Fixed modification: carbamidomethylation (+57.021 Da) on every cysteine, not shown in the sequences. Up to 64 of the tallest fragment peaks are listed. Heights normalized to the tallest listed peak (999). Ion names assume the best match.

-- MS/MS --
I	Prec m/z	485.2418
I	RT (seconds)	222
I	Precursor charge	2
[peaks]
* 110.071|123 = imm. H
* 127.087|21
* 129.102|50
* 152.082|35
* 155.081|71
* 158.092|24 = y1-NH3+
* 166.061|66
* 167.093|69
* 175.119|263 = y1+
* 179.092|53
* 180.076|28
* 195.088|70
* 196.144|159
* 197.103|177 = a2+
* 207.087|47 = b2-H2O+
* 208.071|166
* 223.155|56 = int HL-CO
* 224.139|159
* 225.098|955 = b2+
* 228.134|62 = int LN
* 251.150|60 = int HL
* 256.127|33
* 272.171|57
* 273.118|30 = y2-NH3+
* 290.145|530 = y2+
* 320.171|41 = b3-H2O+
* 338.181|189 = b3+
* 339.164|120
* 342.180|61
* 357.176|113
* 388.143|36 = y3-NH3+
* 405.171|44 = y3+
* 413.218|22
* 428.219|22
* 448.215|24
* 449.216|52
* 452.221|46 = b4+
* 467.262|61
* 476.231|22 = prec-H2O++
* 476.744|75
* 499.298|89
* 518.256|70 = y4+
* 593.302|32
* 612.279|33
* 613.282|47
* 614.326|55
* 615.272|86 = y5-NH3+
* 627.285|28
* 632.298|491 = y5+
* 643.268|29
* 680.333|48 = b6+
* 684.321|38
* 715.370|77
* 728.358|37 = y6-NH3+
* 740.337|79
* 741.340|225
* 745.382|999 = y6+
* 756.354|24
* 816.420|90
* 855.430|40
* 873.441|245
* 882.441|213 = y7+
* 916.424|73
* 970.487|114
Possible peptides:
1) SHLNLDDR - 99%
PTMs: none; Monoisotopic mass: 968.4676 Da; Matched intensity: 62%; Bonds covered: 7 of 7; Order not fixed by the main ion series: none

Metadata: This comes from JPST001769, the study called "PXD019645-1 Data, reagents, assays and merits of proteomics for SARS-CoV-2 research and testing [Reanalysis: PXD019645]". Peptides were generated by digestion with trypsin. Instrument: Orbitrap Fusion Lumos.